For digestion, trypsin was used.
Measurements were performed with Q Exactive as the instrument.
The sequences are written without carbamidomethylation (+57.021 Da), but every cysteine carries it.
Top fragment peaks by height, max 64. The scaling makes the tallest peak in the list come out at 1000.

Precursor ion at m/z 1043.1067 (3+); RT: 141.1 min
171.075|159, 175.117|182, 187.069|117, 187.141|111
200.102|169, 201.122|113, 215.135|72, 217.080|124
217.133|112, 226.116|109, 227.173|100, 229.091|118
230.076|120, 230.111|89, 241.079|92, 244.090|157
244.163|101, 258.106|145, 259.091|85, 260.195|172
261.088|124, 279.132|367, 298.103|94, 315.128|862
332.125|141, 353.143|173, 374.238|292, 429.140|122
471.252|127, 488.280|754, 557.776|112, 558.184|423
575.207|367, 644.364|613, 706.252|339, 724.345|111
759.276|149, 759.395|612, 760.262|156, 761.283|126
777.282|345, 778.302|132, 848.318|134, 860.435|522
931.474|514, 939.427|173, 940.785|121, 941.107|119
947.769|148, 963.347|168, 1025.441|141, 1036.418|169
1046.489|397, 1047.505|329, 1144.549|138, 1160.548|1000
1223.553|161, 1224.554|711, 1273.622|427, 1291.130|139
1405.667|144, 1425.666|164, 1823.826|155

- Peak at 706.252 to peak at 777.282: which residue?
  The residue matching the gap of 71.030 is alanine (A), residue mass 71.037.

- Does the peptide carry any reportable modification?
  The answer is no.

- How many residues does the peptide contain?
  Its length is 29 residues.

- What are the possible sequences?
    QDAMEMAADAQEESTDMLNDATDGVNNLK [secure, 99%]

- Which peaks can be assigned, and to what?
    260.195 y2+
  374.238 y3+
  488.280 y4+
  644.364 y6+
  759.395 y7+
  860.435 y8+
  931.474 y9+
  1046.489 y10+
  1160.548 y11+
  1273.622 y12+
  244.090 b2+
  315.128 b3+
  575.207 b5+
  706.252 b6+
  777.282 b7+
  848.318 b8+
  963.347 b9+
  471.252 y4-NH3+
  298.103 b3-NH3+
  429.140 b4-NH3+
  558.184 b5-NH3+
  759.276 b7-H2O+
  760.262 b7-NH3+
  187.069 DA internal
  200.102 AQ internal
  217.080 ES internal
  229.091 NN internal
  230.076 ND internal
  230.111 QE-CO internal
  241.079 EE-H2O internal
  258.106 QE internal
  259.091 EE internal
  261.088 ME internal
  332.125 AME internal

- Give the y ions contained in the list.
  y2, y3, y4, y6, y7, y8, y9, y10, y11 and y12.

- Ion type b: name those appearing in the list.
  b2, b3, b5, b6, b7, b8 and b9.